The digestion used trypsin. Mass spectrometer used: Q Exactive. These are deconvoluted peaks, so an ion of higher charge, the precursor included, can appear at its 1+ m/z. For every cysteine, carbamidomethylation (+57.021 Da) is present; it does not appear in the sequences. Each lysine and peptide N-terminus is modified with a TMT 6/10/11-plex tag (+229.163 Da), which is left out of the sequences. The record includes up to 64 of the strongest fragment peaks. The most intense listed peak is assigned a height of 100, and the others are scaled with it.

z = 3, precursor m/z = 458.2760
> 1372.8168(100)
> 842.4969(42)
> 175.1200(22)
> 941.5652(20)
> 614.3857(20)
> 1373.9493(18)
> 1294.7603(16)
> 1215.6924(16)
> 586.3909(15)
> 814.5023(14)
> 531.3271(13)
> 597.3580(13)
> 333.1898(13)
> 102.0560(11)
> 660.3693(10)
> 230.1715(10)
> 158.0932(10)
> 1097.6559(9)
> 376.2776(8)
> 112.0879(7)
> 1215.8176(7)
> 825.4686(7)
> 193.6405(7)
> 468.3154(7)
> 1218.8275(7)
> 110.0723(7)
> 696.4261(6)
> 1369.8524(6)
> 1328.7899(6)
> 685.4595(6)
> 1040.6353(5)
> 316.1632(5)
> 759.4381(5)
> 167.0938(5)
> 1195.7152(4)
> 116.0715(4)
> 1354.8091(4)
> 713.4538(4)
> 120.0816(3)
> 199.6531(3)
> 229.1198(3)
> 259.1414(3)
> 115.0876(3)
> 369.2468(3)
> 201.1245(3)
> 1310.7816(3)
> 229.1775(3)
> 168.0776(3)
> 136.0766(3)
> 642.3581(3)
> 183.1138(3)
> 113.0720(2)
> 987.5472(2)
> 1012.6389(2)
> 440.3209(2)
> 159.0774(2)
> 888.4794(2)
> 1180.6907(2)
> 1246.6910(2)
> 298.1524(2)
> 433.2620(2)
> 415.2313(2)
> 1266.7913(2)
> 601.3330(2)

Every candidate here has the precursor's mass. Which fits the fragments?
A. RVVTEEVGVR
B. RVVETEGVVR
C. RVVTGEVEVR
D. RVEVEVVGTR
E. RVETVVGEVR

D
Count the b and y ions that match: 6 for A, 7 for B, 5 for C, 14 for D and 7 for E.

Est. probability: 99%
Ion assignments:
- y1, 175.1200
- y3, 333.1898
- y5, 531.3271
- y6, 660.3693
- y7, 759.4381
- y8, 888.4794
- y9, 987.5472
- b1++, 193.6405
- b3, 614.3857
- b4, 713.4538
- b5, 842.4969
- b6, 941.5652
- b7, 1040.6353
- b8, 1097.6559
- y1-NH3, 158.0932
- y2-NH3, 259.1414
- y3-NH3, 316.1632
- y4-NH3, 415.2313
- y6-H2O, 642.3581
- b2-NH3, 468.3154
- b3-NH3, 597.3580
- b4-NH3, 696.4261
- b5-NH3, 825.4686
- b9-H2O, 1180.6907
- a3, 586.3909
- a4, 685.4595
- a5, 814.5023
- a7, 1012.6389
- precursor, 1372.8168
- int GT, 159.0774
- int VE-CO, 201.1245
- int VE, 229.1198
- imm. E, 102.0560
- imm. R-NH3, 112.0879
- tag ion, 230.1715